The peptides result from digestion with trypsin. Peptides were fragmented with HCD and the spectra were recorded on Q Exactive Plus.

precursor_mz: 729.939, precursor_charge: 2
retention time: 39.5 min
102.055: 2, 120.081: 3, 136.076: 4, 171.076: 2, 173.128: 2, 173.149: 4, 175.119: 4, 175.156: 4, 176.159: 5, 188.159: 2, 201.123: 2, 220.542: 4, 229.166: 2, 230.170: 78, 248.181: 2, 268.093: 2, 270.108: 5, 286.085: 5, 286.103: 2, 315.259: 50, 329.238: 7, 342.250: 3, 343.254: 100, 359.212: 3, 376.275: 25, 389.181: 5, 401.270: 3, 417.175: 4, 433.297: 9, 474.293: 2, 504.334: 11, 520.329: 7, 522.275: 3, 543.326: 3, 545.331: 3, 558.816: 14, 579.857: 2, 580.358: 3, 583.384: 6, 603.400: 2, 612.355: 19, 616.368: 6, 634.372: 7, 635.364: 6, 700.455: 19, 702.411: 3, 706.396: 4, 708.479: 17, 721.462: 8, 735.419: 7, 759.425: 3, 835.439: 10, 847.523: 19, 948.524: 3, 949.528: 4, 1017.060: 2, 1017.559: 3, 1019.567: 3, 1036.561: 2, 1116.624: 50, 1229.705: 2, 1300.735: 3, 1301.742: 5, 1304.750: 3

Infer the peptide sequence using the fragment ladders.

The precursor at m/z 729.939, charge 2+, has a neutral mass of 1457.863 Da.

In the y series, reading runs from the C-terminus and begins at water plus a proton (19.018):
y1 376.275: +357.257 = K(+229.16)
y2 504.334: +128.059 = Q
y3 603.400: +99.066 = V
y4 700.455: +97.055 = P
y5 847.523: +147.068 = F
y7 1019.567: +172.044 = a gap (could be D + G, in either order)
y8 1116.624: +97.057 = P
What is left from the last y ion to MH+: 342.25 = L/I with the terminal +229.16

b series from the N-terminal end, starting value H+ (1.007):
b1 343.254: +342.247 = L/I with the terminal +229.16
b(n) 612.355: +269.101 = a gap (residues unknown)
b(n) 759.425: +147.070 = F

Putting the steps together: [TMT6plex]-LP(172.044 Da)FPVQK[TMT6plex]. This is not a full sequence. L = Leu or Ile.

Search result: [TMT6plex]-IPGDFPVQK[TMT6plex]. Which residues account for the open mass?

172.044 = GD (calculated 172.048)
Total: 1457.865 Da calculated, 1457.863 Da from the precursor.

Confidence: 99%
Fragment matches: Imm-F = 120.081 | tag ion = 230.170 | int(PGD) = 270.108 | a1 = 315.259 | b1 = 343.254 | y1 = 376.275 | int(PGDF) = 417.175 | y2 = 504.334 | y8(2+) = 558.816 | y3 = 603.400 | b4 = 612.355 | y4 = 700.455 | b5 = 759.425 | y5 = 847.523 | y7 = 1019.567 | y8 = 1116.624